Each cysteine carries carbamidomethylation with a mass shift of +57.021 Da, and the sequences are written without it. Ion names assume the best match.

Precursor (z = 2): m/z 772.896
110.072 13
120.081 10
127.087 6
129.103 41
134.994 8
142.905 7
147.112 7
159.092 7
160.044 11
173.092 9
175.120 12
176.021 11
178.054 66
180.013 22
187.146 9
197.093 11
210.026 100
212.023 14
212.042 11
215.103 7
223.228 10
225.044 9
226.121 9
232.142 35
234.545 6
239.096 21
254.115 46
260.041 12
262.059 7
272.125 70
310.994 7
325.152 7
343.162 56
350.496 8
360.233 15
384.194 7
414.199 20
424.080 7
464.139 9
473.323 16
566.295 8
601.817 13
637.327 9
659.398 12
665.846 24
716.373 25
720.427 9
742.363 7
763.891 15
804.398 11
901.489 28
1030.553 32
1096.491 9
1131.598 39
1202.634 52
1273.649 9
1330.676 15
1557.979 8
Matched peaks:
m/z 272.125: b3
m/z 343.162: b4
m/z 1202.634: y10
m/z 254.115: b3-18
m/z 1131.598: y9
m/z 232.142: y2
m/z 1030.553: y8
m/z 901.489: y7
m/z 716.373: y13^2
m/z 665.846: y12^2
m/z 414.199: b5
m/z 473.323: y4
m/z 1330.676: y12
m/z 360.233: y3
m/z 763.891: prec-18^2
m/z 601.817: y10^2
m/z 175.120: y1
m/z 659.398: y5
m/z 197.093: b2-18
m/z 1273.649: y11
m/z 173.092: internal-AT
m/z 637.327: y11^2
m/z 566.295: y9^2
m/z 215.103: b2
m/z 325.152: b4-18
m/z 159.092: immonium W
Match: [+42.0106]-ATGAATENQWLKGR - 0.99
Monoisotopic mass: 1543.7743 Da | Matched intensity: 55% | Backbone bonds with an ion: 12 of 13 | Residues whose order the peaks leave open: N8-Q9

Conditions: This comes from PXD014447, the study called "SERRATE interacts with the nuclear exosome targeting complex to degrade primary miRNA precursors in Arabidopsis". The origin of the sample is Arabidopsis thaliana. Co-immunoprecipitation with tagged NEXT complex subunits (ZCCHC8A, ZCCHC8B, RBM7) and SERRATE from Arabidopsis flowers was used to identify interaction partners, compared with control IPs in wild-type Col-0. The study tests whether SERRATE recruits the nuclear exosome targeting complex to degrade primary miRNA precursors. The enzyme used for digestion was trypsin. Note that the instrument was Q Exactive.